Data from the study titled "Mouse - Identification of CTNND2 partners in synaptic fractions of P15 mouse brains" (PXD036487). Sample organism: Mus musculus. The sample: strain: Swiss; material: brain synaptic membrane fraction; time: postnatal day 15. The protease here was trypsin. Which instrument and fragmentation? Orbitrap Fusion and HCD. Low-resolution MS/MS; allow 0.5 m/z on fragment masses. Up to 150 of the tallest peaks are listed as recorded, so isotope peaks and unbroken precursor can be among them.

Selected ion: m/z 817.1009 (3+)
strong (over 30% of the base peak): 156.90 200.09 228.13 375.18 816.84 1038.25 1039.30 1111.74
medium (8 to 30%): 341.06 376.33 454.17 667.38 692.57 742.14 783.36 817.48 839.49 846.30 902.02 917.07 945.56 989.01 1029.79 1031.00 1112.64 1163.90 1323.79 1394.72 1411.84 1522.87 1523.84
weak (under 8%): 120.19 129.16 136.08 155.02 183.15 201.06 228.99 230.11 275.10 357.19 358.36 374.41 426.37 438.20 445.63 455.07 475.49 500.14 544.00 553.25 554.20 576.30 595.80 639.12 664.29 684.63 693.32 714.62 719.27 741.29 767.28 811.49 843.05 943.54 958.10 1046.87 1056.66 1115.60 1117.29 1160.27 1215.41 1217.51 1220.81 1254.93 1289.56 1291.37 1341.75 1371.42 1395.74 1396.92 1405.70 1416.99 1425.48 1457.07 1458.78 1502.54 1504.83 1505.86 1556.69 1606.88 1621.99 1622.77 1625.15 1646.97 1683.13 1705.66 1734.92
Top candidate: NLFPENLVQACFQQIQTVTKK (confidence 99%)
Chemical formula: C110H177N29O32S
Monoisotopic mass: 2448.2835 Da
Mass error: -1.1 ppm
Share of listed intensity explained: 42%
Backbone bonds with an ion: 11 of 20
Organism: Mus musculus
Fragment assignments:
- y18++, 1038.25
- a2, 200.09
- b2, 228.13
- b3, 375.18
- y19++, 1111.74
- y18+++, 692.57
- b4-H2O, 454.17
- y12, 1394.72
- y13, 1522.87
- y8, 945.56
- y13 iso1, 1523.84
- y11, 1323.79
- b3-H2O, 357.19
- y5, 576.30
- imm(F), 120.19
- y9-NH3, 1056.66
- y14, 1621.99
- y10, 1220.81
- y12 iso1, 1395.74
- y2, 275.10
- y15, 1734.92